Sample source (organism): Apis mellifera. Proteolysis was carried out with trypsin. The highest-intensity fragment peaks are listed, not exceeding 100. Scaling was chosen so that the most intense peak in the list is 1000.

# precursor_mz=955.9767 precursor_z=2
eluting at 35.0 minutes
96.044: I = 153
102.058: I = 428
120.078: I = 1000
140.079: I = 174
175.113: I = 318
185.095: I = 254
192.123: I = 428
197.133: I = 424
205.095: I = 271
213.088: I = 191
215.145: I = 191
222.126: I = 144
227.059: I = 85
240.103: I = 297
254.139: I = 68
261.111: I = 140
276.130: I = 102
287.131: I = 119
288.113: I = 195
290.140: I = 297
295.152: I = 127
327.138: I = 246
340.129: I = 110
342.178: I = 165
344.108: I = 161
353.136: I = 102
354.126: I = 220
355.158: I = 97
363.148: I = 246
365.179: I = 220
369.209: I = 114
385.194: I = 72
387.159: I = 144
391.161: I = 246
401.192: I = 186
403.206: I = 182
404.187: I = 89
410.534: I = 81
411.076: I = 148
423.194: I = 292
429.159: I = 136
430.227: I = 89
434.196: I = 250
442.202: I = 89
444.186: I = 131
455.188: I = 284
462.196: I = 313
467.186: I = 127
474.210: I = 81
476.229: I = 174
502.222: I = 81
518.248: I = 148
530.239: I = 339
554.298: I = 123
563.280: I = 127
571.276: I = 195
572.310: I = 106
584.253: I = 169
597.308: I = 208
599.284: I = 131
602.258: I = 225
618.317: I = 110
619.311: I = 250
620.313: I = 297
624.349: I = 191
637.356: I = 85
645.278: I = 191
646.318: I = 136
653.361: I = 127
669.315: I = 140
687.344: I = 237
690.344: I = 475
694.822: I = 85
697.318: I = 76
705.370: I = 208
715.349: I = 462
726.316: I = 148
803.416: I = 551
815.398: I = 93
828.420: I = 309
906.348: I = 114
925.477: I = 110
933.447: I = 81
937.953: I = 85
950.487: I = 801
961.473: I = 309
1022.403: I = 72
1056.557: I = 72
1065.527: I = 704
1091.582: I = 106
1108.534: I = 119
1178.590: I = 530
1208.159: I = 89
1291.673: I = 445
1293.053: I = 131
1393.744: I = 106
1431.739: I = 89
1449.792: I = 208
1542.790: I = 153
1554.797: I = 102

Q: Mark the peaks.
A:
175.113 y1
290.140 y2
518.248 y4
619.311 y5
690.344 y6
803.416 y7
950.487 y8
1065.527 y9
1178.590 y10
1291.673 y11
1449.792 y13
276.130 b3
462.196 b5
961.473 b10
1108.534 b11
1393.744 b14
933.447 y8-NH3
637.356 y11-H2O²⁺
1431.739 y13-H2O
444.186 b5-H2O
602.258 b7-H2O
715.349 b8-H2O
828.420 b9-H2O
434.196 a5
288.113 internal-EGT
391.161 internal-FGEG
120.078 imm F

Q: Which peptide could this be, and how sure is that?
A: GAFGEGTLLDFIATDIDR
ID confidence: firm, 99%

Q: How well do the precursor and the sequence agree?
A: The m/z should be 955.9784 in theory, so the error is -1.7 ppm.

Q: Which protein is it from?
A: Phosphotransferase (LOC551005, A0A7M7LLV0), residues 284 to 301.

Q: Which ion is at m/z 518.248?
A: The peak at m/z 518.248 is y4: the last 4 residues (DIDR), charge 1+.

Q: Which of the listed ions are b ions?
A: b3, b5, b10, b11 and b14.